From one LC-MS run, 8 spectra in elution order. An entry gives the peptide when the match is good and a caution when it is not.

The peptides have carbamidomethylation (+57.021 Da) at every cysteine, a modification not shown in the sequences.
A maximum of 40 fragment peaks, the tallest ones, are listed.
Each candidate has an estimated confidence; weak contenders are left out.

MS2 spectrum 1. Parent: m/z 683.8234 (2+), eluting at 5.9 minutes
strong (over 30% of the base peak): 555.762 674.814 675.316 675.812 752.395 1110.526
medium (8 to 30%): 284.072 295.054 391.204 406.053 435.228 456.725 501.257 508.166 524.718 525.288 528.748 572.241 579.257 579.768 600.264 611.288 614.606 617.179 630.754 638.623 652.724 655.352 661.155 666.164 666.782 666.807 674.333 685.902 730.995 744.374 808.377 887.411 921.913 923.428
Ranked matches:
* QQPTCPHELTR, 0.90
Peak identities:
m/z 655.35: y5
m/z 752.40: y6 +P
m/z 456.73: y7^2 +C
m/z 1110.53: y9 +PT
m/z 555.76: y9^2
m/z 501.26: y4-NH3
m/z 611.29: y10-NH3^2
m/z 674.81: precursor-H2O^2
m/z 675.32: precursor-NH3^2
m/z 675.81: precursor-NH3^2 13C

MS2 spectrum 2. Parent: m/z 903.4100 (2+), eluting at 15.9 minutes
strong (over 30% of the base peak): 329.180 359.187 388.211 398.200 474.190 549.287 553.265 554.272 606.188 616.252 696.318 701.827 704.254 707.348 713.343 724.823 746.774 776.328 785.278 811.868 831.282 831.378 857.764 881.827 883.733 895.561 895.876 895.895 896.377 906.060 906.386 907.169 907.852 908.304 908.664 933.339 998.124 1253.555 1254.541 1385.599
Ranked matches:
* SGTLGHPGSLDDTTYER, 0.90
Peak identities:
m/z 1253.56: y11
m/z 831.38: y15^2
m/z 359.19: b4
m/z 553.27: b6 +GH
m/z 707.35: b8 +PG
m/z 398.20: b5-H2O

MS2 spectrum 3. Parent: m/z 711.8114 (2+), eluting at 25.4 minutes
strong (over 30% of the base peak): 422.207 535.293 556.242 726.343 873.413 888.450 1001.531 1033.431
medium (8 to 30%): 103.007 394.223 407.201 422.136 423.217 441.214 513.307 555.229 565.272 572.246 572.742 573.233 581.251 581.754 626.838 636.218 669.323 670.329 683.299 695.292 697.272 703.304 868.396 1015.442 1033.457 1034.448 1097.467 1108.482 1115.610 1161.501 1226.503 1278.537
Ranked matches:
* GGFQCFGLDEHR, 0.99
Peak identities:
m/z 441.21: y3 +EHR
m/z 556.24: y4 +D
m/z 669.32: y5 +L
m/z 726.34: y6 +G
m/z 873.41: y7 +F
m/z 1033.46: y8 +C
m/z 1161.50: y9 +Q
m/z 581.25: y9^2
m/z 683.30: y11^2 +GF
m/z 697.27: b6
m/z 1015.44: y8-H2O
m/z 572.25: y9-H2O^2
m/z 572.74: y9-NH3^2
m/z 703.30: precursor-NH3^2
Likely co-fragmented peptide: GGGHILPYDQPLR/2 at m/z 711.87, with y4 513.31, b6 535.29, y7 888.45, y8 1001.53

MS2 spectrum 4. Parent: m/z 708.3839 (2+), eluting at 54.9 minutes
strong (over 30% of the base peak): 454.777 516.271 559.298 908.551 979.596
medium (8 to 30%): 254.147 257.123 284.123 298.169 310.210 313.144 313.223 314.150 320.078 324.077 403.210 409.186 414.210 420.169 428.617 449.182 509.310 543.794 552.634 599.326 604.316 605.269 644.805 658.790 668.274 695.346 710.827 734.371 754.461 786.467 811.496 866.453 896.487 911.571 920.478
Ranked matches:
* SMAFAPGPLLQGVK, 0.60
Peak identities:
m/z 811.50: y8
m/z 908.55: y9 +P
m/z 454.78: y9^2
m/z 605.27: b6

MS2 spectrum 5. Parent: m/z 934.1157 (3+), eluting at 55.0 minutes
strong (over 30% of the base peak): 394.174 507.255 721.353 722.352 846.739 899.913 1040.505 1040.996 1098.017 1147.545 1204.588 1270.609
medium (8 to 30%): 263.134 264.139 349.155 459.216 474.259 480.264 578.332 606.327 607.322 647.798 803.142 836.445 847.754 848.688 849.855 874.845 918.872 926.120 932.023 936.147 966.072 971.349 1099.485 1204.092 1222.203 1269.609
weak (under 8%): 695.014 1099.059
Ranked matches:
* YVMIVDPAISSSGPAGSYRPYDEGLR, 0.90
Peak identities:
m/z 474.26: y4
m/z 899.91: y17^2
m/z 1040.51: y20^2 +PAI
m/z 1098.02: y21^2 +D
m/z 1147.55: y22^2 +V
m/z 1204.09: y23^2 +I
m/z 1269.61: y24^2 +M
m/z 846.74: y24^3
m/z 263.13: b2 +YV
m/z 394.17: b3 +M
m/z 507.26: b4 +I
m/z 606.33: b5 +V
m/z 721.35: b6 +D
m/z 647.80: y11-H2O^2
m/z 578.33: a5
m/z 1204.59: y23^2 13C

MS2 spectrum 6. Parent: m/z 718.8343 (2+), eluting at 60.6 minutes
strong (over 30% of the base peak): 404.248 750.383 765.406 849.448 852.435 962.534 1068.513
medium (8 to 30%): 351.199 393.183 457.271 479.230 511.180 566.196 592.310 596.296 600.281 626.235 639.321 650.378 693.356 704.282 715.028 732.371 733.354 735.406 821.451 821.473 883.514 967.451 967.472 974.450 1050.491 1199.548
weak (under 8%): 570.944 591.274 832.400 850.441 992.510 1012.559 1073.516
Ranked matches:
* SFEVSEMYIFGK, 0.90
Peak identities:
m/z 351.20: y3 +FGK
m/z 974.45: y8
m/z 1073.52: y9 +V
m/z 479.23: y8-NH3^2

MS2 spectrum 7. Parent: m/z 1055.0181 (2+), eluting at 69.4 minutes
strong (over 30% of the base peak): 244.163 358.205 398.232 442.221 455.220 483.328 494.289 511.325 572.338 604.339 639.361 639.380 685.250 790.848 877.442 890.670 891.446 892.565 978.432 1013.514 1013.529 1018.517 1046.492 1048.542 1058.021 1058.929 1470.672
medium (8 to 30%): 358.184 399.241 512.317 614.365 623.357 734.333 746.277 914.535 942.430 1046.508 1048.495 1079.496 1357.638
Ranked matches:
* IANVLQDYLDDYNLTNPK, 0.90
Peak identities:
m/z 244.16: y2 +PK
m/z 358.21: y3 +N
m/z 572.34: y5 +LT
m/z 1079.50: y9
m/z 1470.67: y12 +DYL
m/z 511.33: b5
m/z 639.38: b6 +Q
m/z 442.22: y4-NH3
m/z 494.29: b5-NH3
m/z 1013.53: b9-NH3
m/z 483.33: a5
m/z 1046.51: precursor-NH3^2

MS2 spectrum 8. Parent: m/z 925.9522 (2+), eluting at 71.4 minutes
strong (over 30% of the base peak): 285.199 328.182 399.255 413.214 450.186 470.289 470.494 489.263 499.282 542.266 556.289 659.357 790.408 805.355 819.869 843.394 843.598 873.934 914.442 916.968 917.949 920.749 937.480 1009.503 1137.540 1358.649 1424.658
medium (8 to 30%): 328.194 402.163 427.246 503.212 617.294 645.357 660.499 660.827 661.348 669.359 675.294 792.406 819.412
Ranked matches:
* LVDVADTEAFMGIINDK, 0.90
Peak identities:
m/z 489.26: y4
m/z 659.36: y6 +GI
m/z 790.41: y7 +M
m/z 937.48: y8 +F
m/z 1137.54: y10 +EA
m/z 1424.66: y13 +ADT
m/z 819.87: y15^2 +DV
m/z 328.18: b3 +LVD
m/z 427.25: b4 +V
m/z 843.39: b8
m/z 914.44: b9 +A
m/z 399.26: a4
m/z 916.97: precursor-H2O^2

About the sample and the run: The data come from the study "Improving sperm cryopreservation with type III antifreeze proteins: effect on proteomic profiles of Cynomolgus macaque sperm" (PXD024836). The sample: organism: Macaca fascicularis; material: sperm. Digestion: trypsin. For these measurements the instrument was timsTOF Pro.